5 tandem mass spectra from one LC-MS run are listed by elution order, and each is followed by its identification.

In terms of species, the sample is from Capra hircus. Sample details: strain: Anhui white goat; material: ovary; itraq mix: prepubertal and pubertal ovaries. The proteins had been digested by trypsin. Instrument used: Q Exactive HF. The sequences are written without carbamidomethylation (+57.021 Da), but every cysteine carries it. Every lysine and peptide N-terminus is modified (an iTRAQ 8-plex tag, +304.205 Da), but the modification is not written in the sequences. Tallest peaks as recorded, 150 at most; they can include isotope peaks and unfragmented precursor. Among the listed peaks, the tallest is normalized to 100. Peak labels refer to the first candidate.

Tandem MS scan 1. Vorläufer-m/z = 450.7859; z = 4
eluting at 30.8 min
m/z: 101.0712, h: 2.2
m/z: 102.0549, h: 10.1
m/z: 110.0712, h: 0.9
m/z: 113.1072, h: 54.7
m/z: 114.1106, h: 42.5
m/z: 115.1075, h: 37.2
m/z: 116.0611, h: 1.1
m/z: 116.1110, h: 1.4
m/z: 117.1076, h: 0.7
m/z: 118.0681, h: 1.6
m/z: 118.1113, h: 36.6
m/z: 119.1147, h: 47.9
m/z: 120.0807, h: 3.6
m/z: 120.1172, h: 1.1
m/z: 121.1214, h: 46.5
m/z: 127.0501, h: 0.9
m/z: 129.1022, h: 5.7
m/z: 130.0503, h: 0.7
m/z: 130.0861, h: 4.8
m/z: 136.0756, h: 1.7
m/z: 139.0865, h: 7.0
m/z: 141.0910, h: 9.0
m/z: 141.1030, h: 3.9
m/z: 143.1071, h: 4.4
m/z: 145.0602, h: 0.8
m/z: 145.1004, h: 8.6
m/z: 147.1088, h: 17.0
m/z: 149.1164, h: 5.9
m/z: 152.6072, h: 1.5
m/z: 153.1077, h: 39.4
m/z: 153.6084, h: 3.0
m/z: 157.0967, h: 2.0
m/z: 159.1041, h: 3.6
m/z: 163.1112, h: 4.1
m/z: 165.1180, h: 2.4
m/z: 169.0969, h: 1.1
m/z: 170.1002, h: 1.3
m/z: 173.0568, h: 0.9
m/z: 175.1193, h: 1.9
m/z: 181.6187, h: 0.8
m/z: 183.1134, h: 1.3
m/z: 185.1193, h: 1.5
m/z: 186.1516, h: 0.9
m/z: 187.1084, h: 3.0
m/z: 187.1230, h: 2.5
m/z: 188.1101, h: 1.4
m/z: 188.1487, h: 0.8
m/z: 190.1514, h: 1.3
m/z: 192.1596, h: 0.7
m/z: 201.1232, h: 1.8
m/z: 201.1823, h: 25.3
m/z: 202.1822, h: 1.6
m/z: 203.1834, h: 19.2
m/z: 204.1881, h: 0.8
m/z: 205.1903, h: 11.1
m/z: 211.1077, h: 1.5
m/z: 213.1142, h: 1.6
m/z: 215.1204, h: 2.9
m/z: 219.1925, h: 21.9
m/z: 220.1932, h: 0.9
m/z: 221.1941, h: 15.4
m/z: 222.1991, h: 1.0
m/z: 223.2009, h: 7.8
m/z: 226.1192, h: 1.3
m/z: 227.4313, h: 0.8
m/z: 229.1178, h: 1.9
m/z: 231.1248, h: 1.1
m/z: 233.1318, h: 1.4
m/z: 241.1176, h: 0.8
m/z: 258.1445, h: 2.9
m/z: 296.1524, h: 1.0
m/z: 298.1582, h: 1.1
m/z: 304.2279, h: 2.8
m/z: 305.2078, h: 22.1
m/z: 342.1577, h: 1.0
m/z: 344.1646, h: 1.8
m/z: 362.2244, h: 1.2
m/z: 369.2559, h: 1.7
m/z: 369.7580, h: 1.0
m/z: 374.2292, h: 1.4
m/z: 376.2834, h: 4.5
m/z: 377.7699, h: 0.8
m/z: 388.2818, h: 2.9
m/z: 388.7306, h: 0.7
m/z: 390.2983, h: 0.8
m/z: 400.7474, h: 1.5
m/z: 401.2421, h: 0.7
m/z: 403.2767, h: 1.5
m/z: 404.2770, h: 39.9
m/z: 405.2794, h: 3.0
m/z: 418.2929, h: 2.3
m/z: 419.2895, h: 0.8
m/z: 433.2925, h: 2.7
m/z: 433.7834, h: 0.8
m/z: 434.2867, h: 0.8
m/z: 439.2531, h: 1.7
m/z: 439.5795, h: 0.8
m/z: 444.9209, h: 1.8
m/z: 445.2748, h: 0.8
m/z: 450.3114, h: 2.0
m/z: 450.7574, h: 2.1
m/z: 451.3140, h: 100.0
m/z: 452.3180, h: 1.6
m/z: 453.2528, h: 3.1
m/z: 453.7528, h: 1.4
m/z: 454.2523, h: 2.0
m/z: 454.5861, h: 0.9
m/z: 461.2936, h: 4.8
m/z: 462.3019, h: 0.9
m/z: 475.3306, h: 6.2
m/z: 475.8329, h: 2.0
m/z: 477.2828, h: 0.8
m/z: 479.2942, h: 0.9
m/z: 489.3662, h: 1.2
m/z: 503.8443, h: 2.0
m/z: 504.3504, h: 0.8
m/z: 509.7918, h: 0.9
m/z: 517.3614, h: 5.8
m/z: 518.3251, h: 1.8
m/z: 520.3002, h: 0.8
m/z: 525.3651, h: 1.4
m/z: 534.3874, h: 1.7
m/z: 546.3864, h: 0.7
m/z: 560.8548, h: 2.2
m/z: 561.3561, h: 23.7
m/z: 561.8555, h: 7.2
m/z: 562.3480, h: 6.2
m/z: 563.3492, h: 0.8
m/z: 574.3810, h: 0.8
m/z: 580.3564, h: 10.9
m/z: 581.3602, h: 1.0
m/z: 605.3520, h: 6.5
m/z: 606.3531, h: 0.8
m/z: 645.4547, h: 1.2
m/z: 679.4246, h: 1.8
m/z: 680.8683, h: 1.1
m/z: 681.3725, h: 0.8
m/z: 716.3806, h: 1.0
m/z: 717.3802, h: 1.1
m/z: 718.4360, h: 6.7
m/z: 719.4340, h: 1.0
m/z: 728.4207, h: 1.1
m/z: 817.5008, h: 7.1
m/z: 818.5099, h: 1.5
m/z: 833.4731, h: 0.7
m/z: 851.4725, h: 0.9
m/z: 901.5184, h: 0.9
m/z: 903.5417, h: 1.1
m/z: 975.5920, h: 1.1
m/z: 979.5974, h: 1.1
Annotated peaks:
580.36	y2
679.42	y3
851.47	y5
404.28	b1
517.36	b2
475.33	b3++
503.84	b4++
561.36	b5++
434.29	y1-NH3
562.35	y2-H2O
376.28	a1
489.37	a2
605.35	int KGD
718.44	int LKGD
102.05	imm(E)
305.21	whole tag
113.11	reporter
114.11	reporter
115.11	reporter
116.11	reporter
117.11	reporter
118.11	reporter
119.11	reporter
120.12	reporter
121.12	reporter
405.28	b1 13C
475.83	b3++ 13C
504.35	b4++ 13C
561.86	b5++ 13C
563.35	y2-H2O 13C
581.36	y2 13C
606.35	int KGD 13C
719.43	int LKGD 13C
ID: VLKGDVEK (confidence 99%)

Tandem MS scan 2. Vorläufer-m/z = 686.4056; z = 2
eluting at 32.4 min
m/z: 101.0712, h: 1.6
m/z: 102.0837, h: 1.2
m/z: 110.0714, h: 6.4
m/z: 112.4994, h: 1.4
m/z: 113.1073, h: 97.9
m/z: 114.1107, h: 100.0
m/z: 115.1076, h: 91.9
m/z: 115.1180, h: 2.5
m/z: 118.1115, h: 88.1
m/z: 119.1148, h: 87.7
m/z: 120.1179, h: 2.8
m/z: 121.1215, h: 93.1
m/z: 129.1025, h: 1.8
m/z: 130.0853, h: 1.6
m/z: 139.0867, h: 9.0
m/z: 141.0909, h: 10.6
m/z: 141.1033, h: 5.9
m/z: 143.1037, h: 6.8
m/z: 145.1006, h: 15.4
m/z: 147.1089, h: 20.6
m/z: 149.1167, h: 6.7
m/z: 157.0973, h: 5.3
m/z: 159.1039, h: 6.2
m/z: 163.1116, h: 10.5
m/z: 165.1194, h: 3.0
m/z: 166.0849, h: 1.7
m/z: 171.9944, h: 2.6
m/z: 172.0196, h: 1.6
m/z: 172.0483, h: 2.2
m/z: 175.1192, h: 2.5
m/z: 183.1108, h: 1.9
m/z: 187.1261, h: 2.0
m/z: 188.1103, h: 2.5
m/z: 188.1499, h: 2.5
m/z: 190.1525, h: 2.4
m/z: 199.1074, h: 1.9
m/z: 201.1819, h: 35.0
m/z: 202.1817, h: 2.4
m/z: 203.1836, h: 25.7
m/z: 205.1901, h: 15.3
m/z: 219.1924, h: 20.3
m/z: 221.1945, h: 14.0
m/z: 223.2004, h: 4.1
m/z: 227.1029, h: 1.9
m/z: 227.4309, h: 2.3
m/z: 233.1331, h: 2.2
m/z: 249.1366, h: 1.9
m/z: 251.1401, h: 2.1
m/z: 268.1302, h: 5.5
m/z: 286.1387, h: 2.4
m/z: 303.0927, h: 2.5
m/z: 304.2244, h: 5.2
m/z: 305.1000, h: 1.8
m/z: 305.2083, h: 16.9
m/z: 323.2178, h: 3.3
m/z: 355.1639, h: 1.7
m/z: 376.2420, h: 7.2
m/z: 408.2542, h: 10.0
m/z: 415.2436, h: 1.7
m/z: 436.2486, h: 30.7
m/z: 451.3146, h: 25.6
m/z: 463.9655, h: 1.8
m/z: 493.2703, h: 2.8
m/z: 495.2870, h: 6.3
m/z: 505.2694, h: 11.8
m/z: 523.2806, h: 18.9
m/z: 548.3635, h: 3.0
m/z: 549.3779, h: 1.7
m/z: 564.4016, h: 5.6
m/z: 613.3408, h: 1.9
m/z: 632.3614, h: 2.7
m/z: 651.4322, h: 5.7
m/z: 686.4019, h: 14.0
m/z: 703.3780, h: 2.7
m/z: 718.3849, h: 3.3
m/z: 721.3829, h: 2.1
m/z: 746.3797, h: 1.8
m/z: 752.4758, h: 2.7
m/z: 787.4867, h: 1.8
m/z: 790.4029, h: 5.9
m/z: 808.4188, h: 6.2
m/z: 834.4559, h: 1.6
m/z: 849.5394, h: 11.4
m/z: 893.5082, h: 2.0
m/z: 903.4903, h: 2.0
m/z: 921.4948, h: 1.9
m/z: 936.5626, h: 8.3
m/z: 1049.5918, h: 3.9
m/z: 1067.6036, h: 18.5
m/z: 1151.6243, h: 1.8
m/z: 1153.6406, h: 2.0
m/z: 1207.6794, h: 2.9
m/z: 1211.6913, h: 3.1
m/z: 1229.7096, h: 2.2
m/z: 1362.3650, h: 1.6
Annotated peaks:
451.31	y1
564.40	y2
651.43	y3
752.48	y4
849.54	y5
936.56	y6
436.25	b1
523.28	b2
721.38	b4
808.42	b5
921.49	b6
505.27	b2-H2O
703.38	b4-H2O
790.40	b5-H2O
903.49	b6-H2O
408.25	a1
495.29	a2
893.51	a6
686.40	p++
268.13	int SPT-H2O
286.14	int SPT
113.11	reporter
114.11	reporter
115.11	reporter
115.12	reporter
118.11	reporter
119.11	reporter
120.12	reporter
121.12	reporter
ID: MSPTSLK (confidence 99%)

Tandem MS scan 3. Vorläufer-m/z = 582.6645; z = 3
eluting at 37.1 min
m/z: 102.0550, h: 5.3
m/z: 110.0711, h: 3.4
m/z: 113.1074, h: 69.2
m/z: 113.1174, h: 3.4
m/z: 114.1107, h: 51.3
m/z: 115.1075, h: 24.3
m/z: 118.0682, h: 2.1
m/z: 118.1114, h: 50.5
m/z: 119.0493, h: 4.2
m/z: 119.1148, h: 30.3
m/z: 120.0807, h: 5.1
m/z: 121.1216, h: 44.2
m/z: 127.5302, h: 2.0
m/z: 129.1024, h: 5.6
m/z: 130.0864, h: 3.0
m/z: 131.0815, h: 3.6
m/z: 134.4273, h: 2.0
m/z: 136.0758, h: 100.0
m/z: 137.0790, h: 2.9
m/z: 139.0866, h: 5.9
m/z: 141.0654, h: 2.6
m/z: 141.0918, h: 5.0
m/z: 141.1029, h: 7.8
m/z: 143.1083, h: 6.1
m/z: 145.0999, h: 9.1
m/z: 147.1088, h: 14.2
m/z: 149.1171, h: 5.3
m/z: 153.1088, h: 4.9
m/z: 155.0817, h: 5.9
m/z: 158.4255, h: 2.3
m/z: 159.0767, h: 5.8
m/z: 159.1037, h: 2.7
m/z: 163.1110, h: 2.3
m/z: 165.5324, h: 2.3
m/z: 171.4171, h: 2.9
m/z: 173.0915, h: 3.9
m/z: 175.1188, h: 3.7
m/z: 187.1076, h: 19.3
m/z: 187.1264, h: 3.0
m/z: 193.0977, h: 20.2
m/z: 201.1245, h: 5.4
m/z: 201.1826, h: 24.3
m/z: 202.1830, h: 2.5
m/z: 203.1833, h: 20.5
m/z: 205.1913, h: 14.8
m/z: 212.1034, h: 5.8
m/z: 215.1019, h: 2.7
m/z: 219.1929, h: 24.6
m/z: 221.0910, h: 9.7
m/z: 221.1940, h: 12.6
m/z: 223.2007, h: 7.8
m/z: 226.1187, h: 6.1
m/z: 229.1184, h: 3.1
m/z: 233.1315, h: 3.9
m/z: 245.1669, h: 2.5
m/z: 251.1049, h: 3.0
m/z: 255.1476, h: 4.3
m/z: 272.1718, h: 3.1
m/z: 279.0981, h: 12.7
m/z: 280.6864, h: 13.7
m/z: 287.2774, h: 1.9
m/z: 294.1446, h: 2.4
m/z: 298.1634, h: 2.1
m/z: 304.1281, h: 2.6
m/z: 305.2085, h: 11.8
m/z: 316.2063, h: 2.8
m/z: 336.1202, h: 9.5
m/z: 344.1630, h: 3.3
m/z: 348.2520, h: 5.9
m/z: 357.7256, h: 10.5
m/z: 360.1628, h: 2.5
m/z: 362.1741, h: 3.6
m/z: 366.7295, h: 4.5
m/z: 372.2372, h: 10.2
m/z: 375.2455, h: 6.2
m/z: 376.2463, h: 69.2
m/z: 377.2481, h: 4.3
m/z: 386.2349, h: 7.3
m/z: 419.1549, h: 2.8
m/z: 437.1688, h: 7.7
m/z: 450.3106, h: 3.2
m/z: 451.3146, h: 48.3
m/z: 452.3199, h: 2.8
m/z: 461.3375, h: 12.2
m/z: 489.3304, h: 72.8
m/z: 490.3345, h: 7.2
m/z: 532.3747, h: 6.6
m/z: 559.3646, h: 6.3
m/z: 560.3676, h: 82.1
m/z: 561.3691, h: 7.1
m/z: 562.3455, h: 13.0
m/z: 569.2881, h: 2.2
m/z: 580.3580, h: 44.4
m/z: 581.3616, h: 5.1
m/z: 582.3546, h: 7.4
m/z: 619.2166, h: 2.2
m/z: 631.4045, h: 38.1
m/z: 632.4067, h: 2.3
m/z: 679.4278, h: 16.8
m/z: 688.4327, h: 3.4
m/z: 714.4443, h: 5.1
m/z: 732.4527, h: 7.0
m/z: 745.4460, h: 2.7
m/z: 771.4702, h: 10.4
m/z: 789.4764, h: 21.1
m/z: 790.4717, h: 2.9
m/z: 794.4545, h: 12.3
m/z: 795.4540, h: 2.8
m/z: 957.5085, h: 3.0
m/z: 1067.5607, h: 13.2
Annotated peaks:
451.31	y1
580.36	y2
679.43	y3
794.45	y4
957.51	y5
376.25	b1
489.33	b2
560.37	b3
631.40	b4
732.45	b5
789.48	b6
1067.56	b8
562.35	y2-H2O
714.44	b5-H2O
771.47	b6-H2O
348.25	a1
461.34	a2
532.37	a3
131.08	int TG-CO
141.07	int TG-H2O
155.08	int AT-H2O
159.08	int TG
173.09	int AT
187.11	int DV-CO
193.10	int GY-CO
215.10	int DV
221.09	int GY
229.12	int VE
279.10	int YD
102.06	imm(E)
136.08	imm(Y)
305.21	whole tag
113.11	reporter
113.12	reporter
114.11	reporter
115.11	reporter
118.11	reporter
119.11	reporter
121.12	reporter
137.08	imm(Y) 13C
377.25	b1 13C
452.32	y1 13C
490.33	b2 13C
561.37	b3 13C
581.36	y2 13C
632.41	b4 13C
795.45	y4 13C
ID: ALAATGYDVEK (confidence 99%)

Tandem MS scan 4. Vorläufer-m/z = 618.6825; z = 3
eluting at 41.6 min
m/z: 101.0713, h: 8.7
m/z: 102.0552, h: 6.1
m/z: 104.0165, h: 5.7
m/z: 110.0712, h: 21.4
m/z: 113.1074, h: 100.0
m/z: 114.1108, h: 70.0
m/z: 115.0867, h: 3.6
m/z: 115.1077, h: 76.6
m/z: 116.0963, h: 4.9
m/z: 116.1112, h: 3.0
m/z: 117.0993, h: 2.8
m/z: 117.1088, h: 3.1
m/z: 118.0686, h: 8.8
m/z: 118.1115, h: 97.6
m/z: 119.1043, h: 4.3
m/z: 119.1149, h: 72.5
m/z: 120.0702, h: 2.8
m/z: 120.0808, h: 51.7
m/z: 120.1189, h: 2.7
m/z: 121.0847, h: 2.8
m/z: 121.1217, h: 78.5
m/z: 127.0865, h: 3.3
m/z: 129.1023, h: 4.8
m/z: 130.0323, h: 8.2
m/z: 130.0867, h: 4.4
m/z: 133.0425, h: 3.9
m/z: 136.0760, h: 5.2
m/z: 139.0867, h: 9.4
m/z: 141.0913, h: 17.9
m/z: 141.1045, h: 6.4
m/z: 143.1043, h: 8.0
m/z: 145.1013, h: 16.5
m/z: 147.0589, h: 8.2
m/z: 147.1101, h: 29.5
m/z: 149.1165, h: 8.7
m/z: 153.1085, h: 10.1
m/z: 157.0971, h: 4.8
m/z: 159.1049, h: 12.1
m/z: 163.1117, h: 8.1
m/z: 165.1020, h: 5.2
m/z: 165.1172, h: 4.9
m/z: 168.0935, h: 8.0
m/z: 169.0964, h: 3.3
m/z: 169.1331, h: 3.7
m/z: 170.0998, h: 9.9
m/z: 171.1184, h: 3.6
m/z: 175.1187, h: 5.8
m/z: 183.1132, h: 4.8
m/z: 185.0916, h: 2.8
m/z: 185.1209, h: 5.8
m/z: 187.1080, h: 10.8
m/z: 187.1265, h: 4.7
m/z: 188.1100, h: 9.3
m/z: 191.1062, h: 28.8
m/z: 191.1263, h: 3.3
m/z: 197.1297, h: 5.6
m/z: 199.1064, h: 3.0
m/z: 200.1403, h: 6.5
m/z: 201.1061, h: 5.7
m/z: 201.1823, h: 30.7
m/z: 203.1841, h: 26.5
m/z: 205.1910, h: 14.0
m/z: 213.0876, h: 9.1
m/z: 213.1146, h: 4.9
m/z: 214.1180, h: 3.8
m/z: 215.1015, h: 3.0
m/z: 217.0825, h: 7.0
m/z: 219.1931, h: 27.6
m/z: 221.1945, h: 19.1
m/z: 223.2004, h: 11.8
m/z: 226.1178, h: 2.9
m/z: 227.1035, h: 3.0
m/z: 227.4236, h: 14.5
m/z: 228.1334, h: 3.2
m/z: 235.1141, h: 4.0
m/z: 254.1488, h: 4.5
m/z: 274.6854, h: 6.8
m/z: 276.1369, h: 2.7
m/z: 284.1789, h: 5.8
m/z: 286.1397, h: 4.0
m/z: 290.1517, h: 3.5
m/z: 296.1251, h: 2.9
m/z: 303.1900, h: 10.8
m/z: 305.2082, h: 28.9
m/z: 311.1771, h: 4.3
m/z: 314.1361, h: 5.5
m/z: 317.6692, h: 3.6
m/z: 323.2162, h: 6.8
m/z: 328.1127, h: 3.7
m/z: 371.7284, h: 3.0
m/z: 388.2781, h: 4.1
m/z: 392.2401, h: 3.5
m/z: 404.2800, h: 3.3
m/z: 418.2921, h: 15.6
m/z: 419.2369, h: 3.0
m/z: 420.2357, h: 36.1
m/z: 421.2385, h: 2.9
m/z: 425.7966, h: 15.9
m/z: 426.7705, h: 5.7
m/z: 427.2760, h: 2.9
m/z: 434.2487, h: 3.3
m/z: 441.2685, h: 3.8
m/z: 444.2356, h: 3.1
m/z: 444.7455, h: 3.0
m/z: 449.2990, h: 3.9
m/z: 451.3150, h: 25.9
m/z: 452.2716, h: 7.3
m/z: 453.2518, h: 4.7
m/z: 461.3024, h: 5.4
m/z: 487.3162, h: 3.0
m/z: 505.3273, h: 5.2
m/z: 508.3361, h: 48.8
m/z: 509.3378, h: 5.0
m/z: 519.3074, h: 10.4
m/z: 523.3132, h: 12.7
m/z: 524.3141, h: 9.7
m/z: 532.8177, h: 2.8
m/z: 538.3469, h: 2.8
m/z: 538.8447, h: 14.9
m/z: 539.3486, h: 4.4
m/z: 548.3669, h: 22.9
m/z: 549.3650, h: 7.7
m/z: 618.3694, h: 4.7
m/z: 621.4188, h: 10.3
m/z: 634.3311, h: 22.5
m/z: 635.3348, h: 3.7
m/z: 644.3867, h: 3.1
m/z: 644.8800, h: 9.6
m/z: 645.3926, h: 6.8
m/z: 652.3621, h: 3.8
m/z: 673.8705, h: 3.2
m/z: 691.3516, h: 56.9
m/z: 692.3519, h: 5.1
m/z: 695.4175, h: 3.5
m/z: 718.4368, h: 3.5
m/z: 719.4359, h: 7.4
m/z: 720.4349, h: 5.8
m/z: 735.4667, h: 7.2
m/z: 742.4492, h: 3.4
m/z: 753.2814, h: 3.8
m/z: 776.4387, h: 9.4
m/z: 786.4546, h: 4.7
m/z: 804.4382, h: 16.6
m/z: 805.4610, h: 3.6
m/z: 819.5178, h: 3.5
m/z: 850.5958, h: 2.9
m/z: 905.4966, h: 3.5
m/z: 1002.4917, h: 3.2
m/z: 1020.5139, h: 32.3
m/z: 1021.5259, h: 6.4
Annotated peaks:
451.32	y1
508.34	y2
621.42	y3
735.47	y4
420.24	b1
519.31	b2
634.33	b3
691.35	b4
804.44	b5
905.50	b6
1020.51	b7
718.44	y4-NH3
1002.49	b7-H2O
392.24	a1
776.44	a5
286.14	int DGL
305.21	whole tag
113.11	reporter
114.11	reporter
115.11	reporter
116.11	reporter
117.11	reporter
118.11	reporter
119.10	reporter
119.11	reporter
120.12	reporter
121.12	reporter
421.24	b1 13C
509.34	y2 13C
635.33	b3 13C
692.35	b4 13C
1021.53	b7 13C
ID: DVDGLTDVNLGK (confidence 99%)

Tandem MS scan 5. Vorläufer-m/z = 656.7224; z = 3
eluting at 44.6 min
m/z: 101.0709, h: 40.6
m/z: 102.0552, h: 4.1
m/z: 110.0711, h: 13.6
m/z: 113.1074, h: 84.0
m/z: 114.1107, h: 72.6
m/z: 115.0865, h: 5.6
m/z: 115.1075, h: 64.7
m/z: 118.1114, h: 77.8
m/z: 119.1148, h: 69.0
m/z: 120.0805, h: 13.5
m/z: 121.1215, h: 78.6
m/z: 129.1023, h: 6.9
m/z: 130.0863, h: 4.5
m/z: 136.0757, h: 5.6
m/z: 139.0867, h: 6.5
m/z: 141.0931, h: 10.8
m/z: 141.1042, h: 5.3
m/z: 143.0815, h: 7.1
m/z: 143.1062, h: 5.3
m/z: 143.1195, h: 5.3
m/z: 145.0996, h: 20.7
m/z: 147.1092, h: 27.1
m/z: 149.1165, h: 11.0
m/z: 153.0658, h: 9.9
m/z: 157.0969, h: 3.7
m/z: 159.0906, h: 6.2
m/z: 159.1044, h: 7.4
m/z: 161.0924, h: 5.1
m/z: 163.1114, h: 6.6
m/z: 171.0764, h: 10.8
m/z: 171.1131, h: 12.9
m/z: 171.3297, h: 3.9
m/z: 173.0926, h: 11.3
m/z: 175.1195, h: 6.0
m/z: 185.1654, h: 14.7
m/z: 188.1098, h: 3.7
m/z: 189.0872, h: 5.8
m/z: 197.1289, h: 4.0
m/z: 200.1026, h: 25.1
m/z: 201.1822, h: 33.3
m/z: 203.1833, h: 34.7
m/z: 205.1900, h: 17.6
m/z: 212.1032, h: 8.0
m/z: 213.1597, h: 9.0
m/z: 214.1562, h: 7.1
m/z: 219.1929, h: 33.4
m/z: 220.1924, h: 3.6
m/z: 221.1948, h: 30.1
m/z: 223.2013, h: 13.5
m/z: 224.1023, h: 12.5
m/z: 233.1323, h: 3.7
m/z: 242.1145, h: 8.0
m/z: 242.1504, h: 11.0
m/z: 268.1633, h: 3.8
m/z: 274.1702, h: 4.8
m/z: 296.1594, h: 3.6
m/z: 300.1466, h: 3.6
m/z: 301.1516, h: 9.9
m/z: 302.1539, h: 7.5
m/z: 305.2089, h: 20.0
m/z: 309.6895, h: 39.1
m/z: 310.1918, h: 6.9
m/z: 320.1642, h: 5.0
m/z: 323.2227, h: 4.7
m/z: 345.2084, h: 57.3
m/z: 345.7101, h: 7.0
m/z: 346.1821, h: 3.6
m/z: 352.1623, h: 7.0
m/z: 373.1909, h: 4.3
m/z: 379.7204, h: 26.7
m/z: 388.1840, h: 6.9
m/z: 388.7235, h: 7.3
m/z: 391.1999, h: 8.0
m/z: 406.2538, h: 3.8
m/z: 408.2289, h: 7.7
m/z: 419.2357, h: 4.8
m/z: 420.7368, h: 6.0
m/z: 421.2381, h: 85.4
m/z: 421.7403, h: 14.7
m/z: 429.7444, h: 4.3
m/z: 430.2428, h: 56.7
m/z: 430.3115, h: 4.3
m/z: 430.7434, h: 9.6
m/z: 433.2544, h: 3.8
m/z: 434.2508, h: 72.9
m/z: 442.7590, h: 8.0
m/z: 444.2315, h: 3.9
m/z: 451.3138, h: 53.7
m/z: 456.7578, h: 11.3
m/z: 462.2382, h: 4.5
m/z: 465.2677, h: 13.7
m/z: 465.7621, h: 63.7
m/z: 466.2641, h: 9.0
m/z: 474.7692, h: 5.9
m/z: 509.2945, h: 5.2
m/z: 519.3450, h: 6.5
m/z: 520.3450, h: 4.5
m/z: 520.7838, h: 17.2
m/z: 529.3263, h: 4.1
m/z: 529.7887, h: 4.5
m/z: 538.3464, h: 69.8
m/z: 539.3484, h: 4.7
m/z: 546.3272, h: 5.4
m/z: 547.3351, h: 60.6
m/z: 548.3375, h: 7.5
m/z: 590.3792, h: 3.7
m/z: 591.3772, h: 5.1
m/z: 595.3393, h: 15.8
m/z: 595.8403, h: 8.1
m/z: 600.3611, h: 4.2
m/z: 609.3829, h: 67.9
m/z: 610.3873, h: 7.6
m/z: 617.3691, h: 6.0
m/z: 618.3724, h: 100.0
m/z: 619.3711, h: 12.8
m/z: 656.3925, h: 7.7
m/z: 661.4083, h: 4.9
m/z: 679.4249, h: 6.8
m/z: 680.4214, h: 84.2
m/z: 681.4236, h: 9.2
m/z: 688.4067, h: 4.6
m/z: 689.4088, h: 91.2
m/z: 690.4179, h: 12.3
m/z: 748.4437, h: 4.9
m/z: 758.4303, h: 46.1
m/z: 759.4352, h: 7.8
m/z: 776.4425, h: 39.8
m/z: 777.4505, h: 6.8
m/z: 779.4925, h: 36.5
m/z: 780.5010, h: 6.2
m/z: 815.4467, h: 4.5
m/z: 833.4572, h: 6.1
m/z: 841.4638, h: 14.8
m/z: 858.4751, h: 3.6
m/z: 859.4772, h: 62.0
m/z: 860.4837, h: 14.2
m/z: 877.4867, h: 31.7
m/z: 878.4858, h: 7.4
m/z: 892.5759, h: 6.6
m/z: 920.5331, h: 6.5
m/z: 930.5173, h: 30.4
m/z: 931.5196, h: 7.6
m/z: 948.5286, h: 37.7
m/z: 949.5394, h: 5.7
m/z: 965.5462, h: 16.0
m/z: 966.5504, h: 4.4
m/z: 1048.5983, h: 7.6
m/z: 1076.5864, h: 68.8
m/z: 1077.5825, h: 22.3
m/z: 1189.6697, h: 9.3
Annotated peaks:
451.31	y1
538.35	y2
609.38	y3
680.42	y4
779.49	y5
892.58	y6
546.33	y8++
434.25	b1
547.34	b2
618.37	b3
689.41	b4
776.44	b5
877.49	b6
948.53	b7
1076.59	b8
1189.67	b9
591.38	y3-H2O
529.33	b2-H2O
600.36	b3-H2O
758.43	b5-H2O
859.48	b6-H2O
930.52	b7-H2O
406.25	a1
519.35	a2
590.38	a3
748.44	a5
920.53	a7
115.09	int AA-CO
143.08	int AA
161.09	int ST-CO
171.08	int ST-H2O
171.11	int VA
173.09	int TA
185.17	int LV-CO
189.09	int ST
200.10	int AQ
213.16	int LV
242.15	int QL
101.07	imm(Q)
102.06	imm(E)
305.21	whole tag
113.11	reporter
114.11	reporter
115.11	reporter
118.11	reporter
119.11	reporter
121.12	reporter
520.35	a2 13C
539.35	y2 13C
548.34	b2 13C
610.39	y3 13C
619.37	b3 13C
681.42	y4 13C
690.42	b4 13C
759.44	b5-H2O 13C
777.45	b5 13C
780.50	y5 13C
860.48	b6-H2O 13C
878.49	b6 13C
931.52	b7-H2O 13C
949.54	b7 13C
1077.58	b8 13C
ID: EIAASTAQLVAASK (confidence 99%)